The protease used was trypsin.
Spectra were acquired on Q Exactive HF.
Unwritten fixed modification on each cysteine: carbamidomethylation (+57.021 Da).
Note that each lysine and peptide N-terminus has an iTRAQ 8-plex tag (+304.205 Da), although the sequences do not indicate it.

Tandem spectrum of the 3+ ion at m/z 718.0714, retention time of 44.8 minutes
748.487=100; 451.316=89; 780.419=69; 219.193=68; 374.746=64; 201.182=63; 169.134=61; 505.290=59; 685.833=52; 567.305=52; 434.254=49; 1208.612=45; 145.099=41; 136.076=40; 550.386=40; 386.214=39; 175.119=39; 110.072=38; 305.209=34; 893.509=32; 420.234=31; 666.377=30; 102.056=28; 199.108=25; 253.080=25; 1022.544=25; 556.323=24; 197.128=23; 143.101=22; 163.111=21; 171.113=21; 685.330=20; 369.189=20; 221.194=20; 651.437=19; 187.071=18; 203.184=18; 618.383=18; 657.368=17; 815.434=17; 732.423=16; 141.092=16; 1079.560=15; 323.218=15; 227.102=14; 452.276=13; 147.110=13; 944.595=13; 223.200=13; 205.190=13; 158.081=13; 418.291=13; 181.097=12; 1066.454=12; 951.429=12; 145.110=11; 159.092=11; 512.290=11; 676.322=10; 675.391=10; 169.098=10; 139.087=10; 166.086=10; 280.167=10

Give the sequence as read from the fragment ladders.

Precursor record: m/z 718.0714 | charge 3+ | neutral mass 2151.192 Da.

y ladder from the C-terminus, baseline water + proton = 19.018:
y1 451.316: +432.298 = K(+304.21)
y2 550.386: +99.070 = V
y3 651.437: +101.051 = T
y4 748.487: +97.050 = P
y6 944.595: +196.108 = a gap that could be P + V
Last y -> MH+ (whole peptide): 1207.60 = a gap, not read here

From a start of one proton (1.007), the b ions read from the N-terminal end:
b1 452.276: +451.269 = F with the terminal +304.21
b2 567.305: +115.029 = D
b3 666.377: +99.072 = V
b4 780.419: +114.042 = N
b5 893.509: +113.090 = L/I
b6 1022.544: +129.035 = E
b7 1079.560: +57.016 = G
b8 1208.612: +129.052 = E

The steps fix FDVNLEGE[gap 196.108]PTVK, where a mass stands for residues that they leave open. Each L may be isoleucine.

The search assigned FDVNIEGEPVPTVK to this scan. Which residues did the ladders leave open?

- PV: calculated 196.121, observed 196.108
The peptide's calculated mass is 2151.204 Da.

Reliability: 99%
Fragment ions: 102.056: imm. E, 374.746: y4++, 451.316: y1+, 452.276: b1+, 550.386: y2+, 567.305: b2+, 651.437: y3+, 666.377: b3+, 748.487: y4+, 780.419: b4+, 893.509: b5+, 944.595: y6+, 1022.544: b6+, 1079.560: b7+, 1208.612: b8+